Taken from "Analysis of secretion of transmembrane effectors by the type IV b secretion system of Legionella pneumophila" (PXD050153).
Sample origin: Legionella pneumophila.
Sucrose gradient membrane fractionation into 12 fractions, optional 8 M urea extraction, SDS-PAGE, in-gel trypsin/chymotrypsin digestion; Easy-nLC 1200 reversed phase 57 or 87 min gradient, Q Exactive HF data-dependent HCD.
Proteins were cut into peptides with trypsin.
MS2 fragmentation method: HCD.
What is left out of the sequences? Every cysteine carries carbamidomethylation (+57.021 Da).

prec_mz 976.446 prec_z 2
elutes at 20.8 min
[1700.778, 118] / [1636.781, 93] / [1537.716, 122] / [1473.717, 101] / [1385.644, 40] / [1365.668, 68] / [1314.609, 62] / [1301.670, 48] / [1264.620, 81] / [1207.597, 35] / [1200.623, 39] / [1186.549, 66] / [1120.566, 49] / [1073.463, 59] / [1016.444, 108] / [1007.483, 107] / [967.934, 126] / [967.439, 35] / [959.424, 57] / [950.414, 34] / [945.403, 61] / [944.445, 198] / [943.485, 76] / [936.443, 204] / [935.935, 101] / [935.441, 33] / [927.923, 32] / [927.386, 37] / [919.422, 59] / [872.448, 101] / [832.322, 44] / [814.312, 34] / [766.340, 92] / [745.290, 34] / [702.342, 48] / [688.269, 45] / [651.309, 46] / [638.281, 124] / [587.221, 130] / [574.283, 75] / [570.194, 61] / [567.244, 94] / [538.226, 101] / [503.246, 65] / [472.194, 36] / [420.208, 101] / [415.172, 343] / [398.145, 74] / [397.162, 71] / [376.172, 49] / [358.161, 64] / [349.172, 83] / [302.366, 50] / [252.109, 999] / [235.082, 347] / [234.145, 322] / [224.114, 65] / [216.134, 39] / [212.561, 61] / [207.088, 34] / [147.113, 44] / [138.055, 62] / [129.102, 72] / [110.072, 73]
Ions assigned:
| m/z | ion |
|---|---|
| 147.113 | y1 +K |
| 234.145 | y2 +S |
| 349.172 | y3 +D |
| 420.208 | y4 +A |
| 567.244 | y5 +M(ox) |
| 638.281 | y6 +A |
| 766.340 | y7 +Q |
| 936.443 | y9 +GL |
| 1007.483 | y10 +A |
| 1120.566 | y11 +L |
| 1207.597 | y12 +S |
| 1264.620 | y13 +G |
| 1365.668 | y14 +T |
| 1537.716 | y16 +GD |
| 1700.778 | y17 +Y |
| 919.422 | y18^2 +H |
| 252.109 | b2 +NH |
| 415.172 | b3 +Y |
| 472.194 | b4 +G |
| 587.221 | b5 +D |
| 688.269 | b6 +T |
| 745.290 | b7 +G |
| 832.322 | b8 +S |
| 945.403 | b9 +L |
| 1016.444 | b10 +A |
| 1073.463 | b11 +G |
| 1186.549 | b12 +L |
| 1314.609 | b13 +Q |
| 1385.644 | b14 +A |
| 129.102 | y1-18 |
| 216.134 | y2-18 |
| 503.246 | y5-64 |
| 574.283 | y6-64 |
| 702.342 | y7-64 |
| 872.448 | y9-64 |
| 943.485 | y10-64 |
| 1200.623 | y13-64 |
| 1301.670 | y14-64 |
| 1473.717 | y16-64 |
| 1636.781 | y17-64 |
| 235.082 | b2-17 |
| 397.162 | b3-18 |
| 398.145 | b3-17 |
| 570.194 | b5-17 |
| 814.312 | b8-18 |
| 224.114 | a2 |
| 944.445 | precursor-64^2 |
| 967.439 | precursor-18^2 |
| 967.934 | precursor-17^2 |
| 110.072 | imm. H |
Ranking: {"NHYGDTGSLAGLQAM(ox)ADSK": "very strong"}
Modified residues: oxidation on M15
Calculated monoisotopic mass: 1950.8742 Da
Bonds covered: 18 of 18
From protein: DotC (dotC, A0A128XJK1)
Location: 23-41
Observed mass: 1950.877 Da